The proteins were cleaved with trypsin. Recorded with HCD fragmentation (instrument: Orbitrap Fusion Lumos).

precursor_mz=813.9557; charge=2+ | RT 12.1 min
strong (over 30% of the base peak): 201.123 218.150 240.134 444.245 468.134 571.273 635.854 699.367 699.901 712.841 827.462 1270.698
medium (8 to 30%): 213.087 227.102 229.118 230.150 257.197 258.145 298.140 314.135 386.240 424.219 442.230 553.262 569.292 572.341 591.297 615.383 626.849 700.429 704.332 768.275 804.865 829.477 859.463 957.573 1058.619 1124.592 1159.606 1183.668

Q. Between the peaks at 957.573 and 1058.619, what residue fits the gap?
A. A residue mass of 101.048, that of threonine (T), matches the observed gap of 101.046.

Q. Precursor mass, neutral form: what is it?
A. A neutral mass of 1625.897 Da follows from (m/z − 1.00728) × 2.

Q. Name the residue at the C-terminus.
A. Lysine (K)

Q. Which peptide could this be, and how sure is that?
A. VEKPDTKEKKPEAK
Posterior probability: 0.99

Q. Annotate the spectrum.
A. {"int. EK-H2O": 240.13, "y4": 444.25, "y11": 1270.70, "y2": 218.15, "y11++": 635.85, "y12++": 699.90, "a2": 201.12, "int. PDTKE": 571.27, "int. PDTKEK": 699.37, "y5": 572.34, "b2": 229.12, "int. KPDT": 442.23, "y9": 1058.62, "int. PEA": 298.14, "int. PE": 227.10, "y7": 829.48, "int. PDT": 314.14, "b10": 1183.67, "int. PD": 213.09, "int. EK": 258.15, "int. TK": 230.15, "y6": 700.43, "y11-H2O++": 626.85, "int. KK": 257.20, "b5": 569.29, "int. KEK": 386.24, "y8": 957.57}

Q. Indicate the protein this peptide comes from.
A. Large ribosomal subunit protein eL6 (RPL6, Q02878), residues 6 to 19.

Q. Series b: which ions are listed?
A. b2, b5 and b10.

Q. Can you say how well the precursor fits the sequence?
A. The deviation from the calculated m/z of 813.9567 is -1.2 ppm.